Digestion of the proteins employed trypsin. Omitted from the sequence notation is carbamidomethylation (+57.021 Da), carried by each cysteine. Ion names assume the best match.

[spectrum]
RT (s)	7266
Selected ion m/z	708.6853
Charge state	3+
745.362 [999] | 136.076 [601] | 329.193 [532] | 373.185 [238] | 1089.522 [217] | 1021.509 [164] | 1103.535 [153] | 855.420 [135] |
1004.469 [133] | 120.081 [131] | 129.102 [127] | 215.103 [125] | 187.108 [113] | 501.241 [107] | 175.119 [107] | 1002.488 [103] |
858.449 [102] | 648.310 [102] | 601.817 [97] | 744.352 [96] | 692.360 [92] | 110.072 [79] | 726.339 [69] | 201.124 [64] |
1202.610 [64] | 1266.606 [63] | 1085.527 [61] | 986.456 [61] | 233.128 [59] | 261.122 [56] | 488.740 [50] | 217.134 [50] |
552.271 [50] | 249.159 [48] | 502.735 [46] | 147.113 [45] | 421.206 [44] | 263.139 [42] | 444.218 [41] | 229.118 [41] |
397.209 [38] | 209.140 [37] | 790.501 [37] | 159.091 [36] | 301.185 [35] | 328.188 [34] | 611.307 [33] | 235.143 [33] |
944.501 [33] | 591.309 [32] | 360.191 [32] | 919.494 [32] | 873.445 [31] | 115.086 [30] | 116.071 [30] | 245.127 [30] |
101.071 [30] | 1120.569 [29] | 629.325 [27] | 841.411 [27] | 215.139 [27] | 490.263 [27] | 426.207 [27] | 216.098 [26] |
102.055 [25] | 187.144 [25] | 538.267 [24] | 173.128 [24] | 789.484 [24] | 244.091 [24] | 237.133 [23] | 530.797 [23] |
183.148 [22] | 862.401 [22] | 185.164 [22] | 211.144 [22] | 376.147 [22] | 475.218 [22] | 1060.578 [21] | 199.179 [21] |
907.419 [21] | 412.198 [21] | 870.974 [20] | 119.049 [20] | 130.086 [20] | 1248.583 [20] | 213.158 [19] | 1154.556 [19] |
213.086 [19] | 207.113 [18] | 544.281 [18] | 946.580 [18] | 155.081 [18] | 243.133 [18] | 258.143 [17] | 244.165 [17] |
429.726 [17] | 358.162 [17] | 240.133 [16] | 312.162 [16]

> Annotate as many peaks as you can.
175.12 y1 +R, 329.19 y3 +GP, 444.22 y4 +N[Deamidated], 501.24 y5 +G, 648.31 y6 +F, 745.36 y7 +P, 373.19 y7++, 858.45 y8 +L, 429.73 y8++, 1021.51 y9 +Y, 1120.57 y10 +V, 244.09 b2 +EN, 629.33 b6, 744.35 b7 +D, 841.41 b8 +P, 421.21 b8++, 1004.47 b9 +Y, 502.74 b9++, 1103.54 b10 +V, 552.27 b10++, 1266.61 b11 +Y, 426.21 y4-H2O, 726.34 b7-H2O, 412.20 b8-H2O++, 986.46 b9-H2O, 1085.53 b10-H2O, 1248.58 b11-H2O, 102.06 a1, 216.10 a2, 155.08 internal GP, 173.13 internal SI-CO, 183.15 internal LP-CO, 201.12 internal SI, 211.14 internal LP, 213.09 internal DP, 217.13 internal PF-CO, 229.12 internal ID, 233.13 internal PY-CO, 235.14 internal YV-CO, 240.13 internal GSI-H2O, 245.13 internal PF, 258.14 internal GSI, 261.12 internal PY, 263.14 internal YV, 360.19 internal PYV, 376.15 internal DPY, 475.22 internal DPYV, 120.08 imm F, 136.08 imm Y

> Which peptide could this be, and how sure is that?
ENKGSIDPYVYLPFGN[Deamidated]GPR, probability 99%

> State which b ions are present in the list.
b2, b6, b7, b8, b9, b10 and b11.

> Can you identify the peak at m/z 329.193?
m/z 329.193: y3, the last 3 residues (GPR), charge 1+.

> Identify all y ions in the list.
y1, y3, y4, y5, y6, y7, y8, y9 and y10.

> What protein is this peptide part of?
Cytochrome P450 3A11 (Cyp3a11, Q64459), residues 423 to 441; it is shared, with other genes numbering 1.